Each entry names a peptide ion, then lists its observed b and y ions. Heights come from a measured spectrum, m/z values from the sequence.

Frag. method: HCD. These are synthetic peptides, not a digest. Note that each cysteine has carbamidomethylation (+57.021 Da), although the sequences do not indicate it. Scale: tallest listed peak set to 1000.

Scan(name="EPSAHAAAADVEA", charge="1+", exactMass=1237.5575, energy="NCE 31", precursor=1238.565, m_z=[504.230,522.231,575.267,593.268,646.304,664.305,717.341,735.342,806.379,854.400,921.406,925.437,1012.469,1020.474,1109.522,1149.517], rel_int=[950,250,900,600,1000,470,560,400,310,210,460,90,60,440,100,280], ann=["y5","b5","y6","b6","y7","b7","y8","b8","b9","y9","b10","y10","y11","b11","y12","b12"])

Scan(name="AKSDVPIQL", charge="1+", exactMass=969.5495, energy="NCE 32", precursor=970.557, m_z=[200.139,260.160,287.171,373.245,402.198,470.297,501.267,569.366,598.320,711.404,839.462], rel_int=[80,440,20,60,160,1000,440,80,80,150,160], ann=["b2","y2","b3","y3","b4","y4","b5","y5","b6","b7","b8"])

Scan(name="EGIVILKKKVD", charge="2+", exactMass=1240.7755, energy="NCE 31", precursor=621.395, m_z=[187.071,233.113,300.155,361.208,399.224,422.287,471.821,489.303,505.342,512.308,528.363,554.876,556.874,617.398,730.482,843.566,881.582,942.635], rel_int=[480,250,1000,260,630,220,670,390,380,330,160,970,350,520,760,880,170,480], ann=["b2","y2","b3","y3","b4","y7^2","y8^2","y4","b9^2","b5","y9^2","b10^2","y10^2","y5","y6","y7","b8","y8"])

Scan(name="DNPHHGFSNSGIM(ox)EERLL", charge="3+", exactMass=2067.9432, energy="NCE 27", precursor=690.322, m_z=[132.102,230.077,401.287,403.707,460.250,503.710,530.330,547.226,575.737,632.279,659.372,705.796,806.408,919.492,920.444,976.513,1006.413,1063.545,1150.466], rel_int=[180,170,90,300,110,100,170,190,480,190,550,120,1000,90,150,280,110,100,140], ann=["y1","b2","y3","y6^2","y7^2","b9^2","y4","b10^2","b11^2","b12^2","y5","b13^2","y6","y7","y16^2","y8","b9","y9","b11"])

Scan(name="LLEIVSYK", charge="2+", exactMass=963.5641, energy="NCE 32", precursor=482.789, m_z=[147.113,227.175,310.176,356.218,397.208,469.302,496.277,609.361,738.403,851.487], rel_int=[210,560,410,220,900,10,490,380,1000,290], ann=["y1","b2","y2","b3","y3","b4","y4","y5","y6","y7"])

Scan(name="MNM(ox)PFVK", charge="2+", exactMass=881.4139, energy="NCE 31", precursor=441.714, m_z=[147.113,246.091,246.181,319.173,376.194,393.126,393.250,490.302,637.338,751.381], rel_int=[420,310,220,50,40,150,100,1000,400,740], ann=["y1","b2","y2","y5^2","y6^2","b3","y3","y4","y5","y6"])

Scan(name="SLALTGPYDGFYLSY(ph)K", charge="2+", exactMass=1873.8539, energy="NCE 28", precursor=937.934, m_z=[147.113,201.123,272.160,385.245,390.142,477.174,486.292,543.314,590.259,666.781,695.292,745.816,753.322,802.358,837.876,900.390,957.412,1072.439,1235.502,1332.555,1389.576,1490.624,1603.708], rel_int=[40,440,1000,150,110,310,130,40,220,180,110,100,210,40,10,50,400,170,80,500,680,440,40], ann=["y1","b2","b3","b4","y2","y3","b5","b6","y4","y10^2","y11^2","y12^2","y5","y13^2","y14^2","y6","y7","y8","y9","y10","y11","y12","y13"])

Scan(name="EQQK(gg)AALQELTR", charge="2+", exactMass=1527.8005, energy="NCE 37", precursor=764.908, m_z=[175.119,258.108,276.167,386.167,389.251,442.235,518.293,572.328,646.352,759.436,830.473,901.510,1143.648,1271.707], rel_int=[170,150,110,30,190,60,180,10,300,370,690,1000,260,130], ann=["y1","b2","y2","b3","y3","b7^2","y4","y9^2","y5","y6","y7","y8","y9","y10"])

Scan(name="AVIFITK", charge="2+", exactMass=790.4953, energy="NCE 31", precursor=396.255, m_z=[147.113,171.113,248.160,284.197,311.202,361.245,431.265,508.313,621.397,720.465], rel_int=[220,440,1000,40,10,450,10,550,610,40], ann=["y1","b2","y2","b3","y5^2","y3","b4","y4","y5","y6"])

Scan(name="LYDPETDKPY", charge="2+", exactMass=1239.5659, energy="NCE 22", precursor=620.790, m_z=[182.081,277.155,279.134,392.182,407.229,425.203,482.717,522.256,530.253,564.248,618.277,623.304,752.346,834.352,849.399,962.447,964.426,1059.499,1127.489], rel_int=[50,360,200,630,40,370,360,50,40,20,20,80,50,30,1000,60,800,30,120], ann=["y1","b2","y2","b3","y3","y7^2","y8^2","y4","b9^2","y9^2","b5","y5","y6","b7","y7","b8","y8","b9","y9"])

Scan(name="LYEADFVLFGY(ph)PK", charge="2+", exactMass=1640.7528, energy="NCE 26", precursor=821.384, m_z=[147.113,244.166,277.155,406.197,477.234,487.195,544.217,592.261,683.310,691.285,739.330,764.842,804.369,838.398,903.438,951.482,1050.506,1098.551,1155.572,1165.533,1236.570,1365.613,1398.602,1528.676], rel_int=[10,320,1000,400,140,200,620,170,30,700,140,140,1000,180,560,70,530,40,10,720,950,990,30,100], ann=["y1","y2","b2","b3","b4","y3","y4","b5","y11^2","y5","b6","y12^2","y6","b7","y7","b8","y8","b9","b10","y9","y10","y11","b11","y12"])

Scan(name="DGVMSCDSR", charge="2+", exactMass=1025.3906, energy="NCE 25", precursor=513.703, m_z=[173.056,175.119,262.151,272.124,377.178,378.144,403.165,427.678,490.197,537.209,624.241,755.281,854.349], rel_int=[50,20,80,450,20,150,50,50,10,140,620,1000,30], ann=["b2","y1","y2","b3","y3","y6^2","b4","y7^2","b5","y4","y5","y6","y7"])

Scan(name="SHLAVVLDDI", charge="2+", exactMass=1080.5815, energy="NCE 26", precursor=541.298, m_z=[132.102,225.098,247.129,338.182,360.724,362.156,409.219,418.237,508.288,574.308,607.356,720.440,835.467,950.494], rel_int=[804,65,500,130,65,152,261,22,652,43,1000,348,326,804], ann=["y1","b2","y2","b3","b7^2","y3","b4","b8^2","b5","y5","b6","b7","b8","b9"])

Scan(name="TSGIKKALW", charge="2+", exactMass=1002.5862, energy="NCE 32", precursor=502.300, m_z=[189.087,205.097,246.108,318.181,323.208,343.713,359.193,379.750,400.255,408.261,451.777,487.287,517.313,615.382,645.408,686.420,758.492,799.504,815.514,902.546], rel_int=[360,1000,200,190,30,20,90,40,120,610,970,30,220,130,500,390,100,660,460,100], ann=["b2","y1","b3","y2","y5^2","b7^2","b4","y6^2","b8^2","y7^2","y8^2","b5","y4","b6","y5","b7","y6","b8","y7","y8"])